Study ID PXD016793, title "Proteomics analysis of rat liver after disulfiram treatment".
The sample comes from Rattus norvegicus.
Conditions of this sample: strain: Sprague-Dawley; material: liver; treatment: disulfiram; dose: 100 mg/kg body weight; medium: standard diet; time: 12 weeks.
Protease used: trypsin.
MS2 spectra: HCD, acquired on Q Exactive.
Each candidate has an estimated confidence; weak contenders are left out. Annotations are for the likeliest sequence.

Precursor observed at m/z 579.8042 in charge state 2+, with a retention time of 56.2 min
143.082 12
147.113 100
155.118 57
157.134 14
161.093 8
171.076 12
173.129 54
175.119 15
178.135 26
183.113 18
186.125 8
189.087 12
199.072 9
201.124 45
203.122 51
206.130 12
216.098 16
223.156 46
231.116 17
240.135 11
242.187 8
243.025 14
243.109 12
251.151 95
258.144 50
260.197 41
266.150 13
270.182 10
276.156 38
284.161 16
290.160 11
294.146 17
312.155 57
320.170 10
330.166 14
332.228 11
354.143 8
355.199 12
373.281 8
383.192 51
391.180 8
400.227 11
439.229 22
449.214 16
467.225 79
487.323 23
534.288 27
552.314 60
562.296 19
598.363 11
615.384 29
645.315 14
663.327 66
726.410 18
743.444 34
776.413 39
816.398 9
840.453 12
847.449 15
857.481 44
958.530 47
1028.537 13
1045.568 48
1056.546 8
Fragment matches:
147.113 y1 +K
332.228 y3 +GK
534.288 y5 +SD
663.327 y6 +E
776.413 y7 +I
847.449 y8 +A
199.072 b2 +[-17.0265]-QS
312.155 b3 +L
383.192 b4 +A
645.315 y6-H2O
294.146 b3-H2O
171.076 a2
284.161 a3
355.199 a4
330.166 internal IES
Assignment: [-17.0265]-QSLAIESDGKK [0.99]
Chemical formula: C49H83N13O19 | Monoisotopic mass: 1157.5928 Da | From protein: Phosphatidylcholine transfer protein (Pctp, P53809) | Protein positions: 157-167 | Species: Rattus norvegicus | Neutral mass: 1157.594 Da | Residues the ladder does not order: Q1-S2, S7-D8, G9-K10
Probable second peptide in the scan: LSTNQQNILK, charge 2, m/z 579.83; its peaks: b2 201.124, y2 260.197, y3 373.281, y4 487.323, y5 615.384, y6 743.444, y7 857.481, y8 958.530, y9 1045.568